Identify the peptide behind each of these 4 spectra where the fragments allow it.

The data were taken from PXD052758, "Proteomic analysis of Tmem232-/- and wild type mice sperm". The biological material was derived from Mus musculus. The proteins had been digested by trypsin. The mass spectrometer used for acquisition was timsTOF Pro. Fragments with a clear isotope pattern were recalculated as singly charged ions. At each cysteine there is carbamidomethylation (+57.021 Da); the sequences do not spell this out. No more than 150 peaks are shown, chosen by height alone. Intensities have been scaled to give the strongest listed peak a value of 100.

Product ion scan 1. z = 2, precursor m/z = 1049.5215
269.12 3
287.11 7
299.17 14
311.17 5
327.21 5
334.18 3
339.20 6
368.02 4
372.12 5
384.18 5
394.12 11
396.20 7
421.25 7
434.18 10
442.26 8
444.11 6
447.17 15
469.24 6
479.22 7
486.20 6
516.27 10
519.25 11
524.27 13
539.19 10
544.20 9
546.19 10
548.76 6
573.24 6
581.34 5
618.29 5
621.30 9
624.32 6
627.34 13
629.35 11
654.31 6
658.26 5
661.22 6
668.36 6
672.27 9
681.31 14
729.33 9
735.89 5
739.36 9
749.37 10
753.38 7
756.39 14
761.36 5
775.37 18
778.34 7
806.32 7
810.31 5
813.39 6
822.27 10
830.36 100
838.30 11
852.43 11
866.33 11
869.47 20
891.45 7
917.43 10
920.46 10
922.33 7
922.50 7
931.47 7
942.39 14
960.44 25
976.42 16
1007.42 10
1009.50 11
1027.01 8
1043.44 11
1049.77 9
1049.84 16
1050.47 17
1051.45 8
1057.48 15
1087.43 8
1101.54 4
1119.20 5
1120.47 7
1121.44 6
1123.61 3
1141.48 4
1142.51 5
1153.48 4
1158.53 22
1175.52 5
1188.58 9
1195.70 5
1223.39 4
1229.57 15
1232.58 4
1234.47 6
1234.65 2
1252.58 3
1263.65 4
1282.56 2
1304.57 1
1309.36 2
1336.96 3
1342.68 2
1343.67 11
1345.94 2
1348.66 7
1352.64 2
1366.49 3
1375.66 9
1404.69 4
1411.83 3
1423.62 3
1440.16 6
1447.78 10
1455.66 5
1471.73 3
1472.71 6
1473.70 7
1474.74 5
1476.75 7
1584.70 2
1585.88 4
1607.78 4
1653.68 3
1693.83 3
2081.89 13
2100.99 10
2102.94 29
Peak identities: 287.11 y2, 434.18 y3, 830.36 y7, 1057.48 y9, 1158.53 y10, 1229.57 y11, 299.17 b3, 627.34 b6, 756.39 b7, 869.47 b8, 739.36 b7-NH3, 852.43 b8-NH3, 922.50 b9-H2O, 1123.61 b11-NH3, 681.31 int(PGQNFH)
Likeliest peptide: LNATNIELATVQPGQNFHM [99%]

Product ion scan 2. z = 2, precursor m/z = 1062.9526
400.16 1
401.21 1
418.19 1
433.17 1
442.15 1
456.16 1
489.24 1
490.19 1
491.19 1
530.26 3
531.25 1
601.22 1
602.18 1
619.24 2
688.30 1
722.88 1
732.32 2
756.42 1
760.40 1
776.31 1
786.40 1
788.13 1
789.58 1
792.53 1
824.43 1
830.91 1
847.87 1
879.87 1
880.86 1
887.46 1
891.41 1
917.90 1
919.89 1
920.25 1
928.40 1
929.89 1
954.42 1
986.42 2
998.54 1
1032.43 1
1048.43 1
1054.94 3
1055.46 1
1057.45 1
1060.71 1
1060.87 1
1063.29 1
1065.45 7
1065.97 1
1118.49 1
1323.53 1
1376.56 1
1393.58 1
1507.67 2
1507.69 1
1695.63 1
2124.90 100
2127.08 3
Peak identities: 401.21 y3, 530.26 y4, 786.40 y6, 887.46 y7, 1393.58 y11, 928.40 y15++, 433.17 b3, 490.19 b4, 619.24 b5, 732.32 b6, 1376.56 y11-NH3, 688.30 y11-H2O++, 919.89 y15-NH3++, 601.22 b5-H2O, 2124.90 precursor
Likeliest peptide: [Delta:H(2)C(2)]-ENYGELADCCTKQEPER [40%]

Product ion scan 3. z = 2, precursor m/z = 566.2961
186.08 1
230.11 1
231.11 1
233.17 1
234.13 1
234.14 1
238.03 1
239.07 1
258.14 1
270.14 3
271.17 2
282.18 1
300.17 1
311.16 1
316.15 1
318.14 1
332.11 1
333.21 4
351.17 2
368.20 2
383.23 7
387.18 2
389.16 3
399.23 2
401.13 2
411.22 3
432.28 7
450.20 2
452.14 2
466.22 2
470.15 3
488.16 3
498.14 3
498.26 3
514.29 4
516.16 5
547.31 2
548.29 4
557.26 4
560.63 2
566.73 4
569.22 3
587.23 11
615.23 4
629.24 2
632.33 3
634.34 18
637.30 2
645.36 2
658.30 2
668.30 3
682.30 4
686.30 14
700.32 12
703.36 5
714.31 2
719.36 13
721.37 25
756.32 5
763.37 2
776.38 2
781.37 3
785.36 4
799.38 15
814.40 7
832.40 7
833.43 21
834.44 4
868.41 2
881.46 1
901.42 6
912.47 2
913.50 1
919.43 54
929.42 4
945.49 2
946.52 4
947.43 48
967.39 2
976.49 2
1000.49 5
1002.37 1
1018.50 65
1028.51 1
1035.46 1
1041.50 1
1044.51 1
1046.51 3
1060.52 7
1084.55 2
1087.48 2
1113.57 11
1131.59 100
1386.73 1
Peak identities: 234.14 y2, 333.21 y3, 432.28 y4, 547.31 y5, 634.34 y6, 721.37 y7, 832.40 y8, 919.43 y9, 1018.50 y10, 411.22 b4, 498.26 b5, 700.32 b7, 799.38 b8, 703.36 y7-H2O, 814.40 y8-H2O, 901.42 y9-H2O, 1000.49 y10-H2O, 282.18 b3-H2O, 682.30 b7-H2O, 781.37 b8-H2O, 383.23 a4, 1131.59 precursor, 389.16 int(SSDV), 401.13 int(E[Dehydrated]SSD)
Likeliest peptide: LVSE[Dehydrated]SSDVVSK [85%]

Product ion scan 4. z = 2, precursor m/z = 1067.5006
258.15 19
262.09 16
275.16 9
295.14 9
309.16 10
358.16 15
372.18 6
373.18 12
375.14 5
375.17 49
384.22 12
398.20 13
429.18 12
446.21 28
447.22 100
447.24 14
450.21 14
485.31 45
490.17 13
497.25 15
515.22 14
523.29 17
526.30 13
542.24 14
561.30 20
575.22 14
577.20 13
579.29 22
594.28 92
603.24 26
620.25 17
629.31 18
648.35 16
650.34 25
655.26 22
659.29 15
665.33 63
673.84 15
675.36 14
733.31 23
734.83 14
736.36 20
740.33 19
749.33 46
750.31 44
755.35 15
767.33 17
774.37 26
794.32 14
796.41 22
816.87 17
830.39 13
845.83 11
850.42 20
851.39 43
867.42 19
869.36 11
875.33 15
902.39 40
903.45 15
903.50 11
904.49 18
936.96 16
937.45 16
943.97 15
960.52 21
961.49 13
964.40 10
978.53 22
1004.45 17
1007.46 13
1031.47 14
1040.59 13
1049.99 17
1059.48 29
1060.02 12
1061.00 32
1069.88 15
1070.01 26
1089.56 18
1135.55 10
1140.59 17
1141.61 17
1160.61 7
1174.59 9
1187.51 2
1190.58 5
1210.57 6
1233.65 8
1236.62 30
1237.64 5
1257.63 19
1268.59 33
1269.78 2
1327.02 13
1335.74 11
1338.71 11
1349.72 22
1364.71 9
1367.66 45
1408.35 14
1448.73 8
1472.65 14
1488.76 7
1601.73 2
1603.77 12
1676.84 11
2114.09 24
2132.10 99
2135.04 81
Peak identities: 447.22 y4, 594.28 y5, 665.33 y6, 736.36 y7, 850.42 y8, 1268.59 y12, 1367.66 y13, 1601.73 y15, 936.96 y18++, 262.09 b2, 375.17 b3, 446.21 b4, 767.33 b7, 372.18 y3-H2O, 373.18 y3-NH3, 1135.55 y11-H2O, 429.18 b4-NH3, 515.22 b5-H2O, 603.24 b6-NH3, 749.33 b7-H2O, 750.31 b7-NH3, 964.40 b9-NH3
Likeliest peptide: M[Oxidation]NLASSFVN[Deamidated]GFVNAAFGQDK [70%]; M[Oxidation]NLASSFVNGFVN[Deamidated]AAFGQDK [30%]